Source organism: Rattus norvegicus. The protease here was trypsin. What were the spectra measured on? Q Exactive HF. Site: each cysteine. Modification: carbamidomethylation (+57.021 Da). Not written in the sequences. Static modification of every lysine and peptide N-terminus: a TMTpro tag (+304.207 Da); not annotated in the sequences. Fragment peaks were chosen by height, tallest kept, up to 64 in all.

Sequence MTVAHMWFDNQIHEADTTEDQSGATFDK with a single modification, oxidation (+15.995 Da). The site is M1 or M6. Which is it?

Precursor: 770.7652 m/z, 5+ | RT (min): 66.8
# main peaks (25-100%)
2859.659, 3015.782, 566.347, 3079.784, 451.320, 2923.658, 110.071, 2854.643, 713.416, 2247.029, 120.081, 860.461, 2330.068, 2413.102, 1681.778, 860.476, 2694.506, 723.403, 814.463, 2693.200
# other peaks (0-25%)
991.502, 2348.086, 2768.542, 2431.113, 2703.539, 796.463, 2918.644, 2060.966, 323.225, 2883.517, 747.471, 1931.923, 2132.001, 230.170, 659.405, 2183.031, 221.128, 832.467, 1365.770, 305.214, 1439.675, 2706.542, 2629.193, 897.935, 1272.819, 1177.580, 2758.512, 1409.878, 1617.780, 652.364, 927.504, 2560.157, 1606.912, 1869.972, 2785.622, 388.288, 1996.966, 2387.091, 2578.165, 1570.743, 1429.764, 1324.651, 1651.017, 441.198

It is on M1, making the peptide M[Oxidation]TVAHMWFDNQIHEADTTEDQSGATFDK. Modification at M1 explains b3 at 652.364, b4 at 723.403 and b5 at 860.461; modification at M6 does not.

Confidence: 0.99
Fragment assignments:
y1 +K	451.320
y2 +D	566.347
y3 +F	713.416
y4 +T	814.463
b3 +M[Oxidation]TV	652.364
b4 +A	723.403
b5 +H	860.461
b6 +M	991.502
b7 +W	1177.580
b8 +F	1324.651
b9 +D	1439.675
b11 +NQ	1681.778
b12 2+ +I	897.935
b13 +H	1931.923
b14 +E	2060.966
b15 +A	2132.001
b16 +D	2247.029
b17 +T	2348.086
b19 +TE	2578.165
b20 +D	2693.200
b4-CH4SO	659.405
b5-CH4SO	796.463
b6-CH4SO	927.504
b11-CH4SO	1617.780
b14-CH4SO	1996.966
b16-CH4SO	2183.031
b17-H2O	2330.068
b18-H2O	2431.113
b19-H2O	2560.157
b20-CH4SO	2629.193
a5	832.467
imm H	110.071
imm F	120.081
intact tag	305.214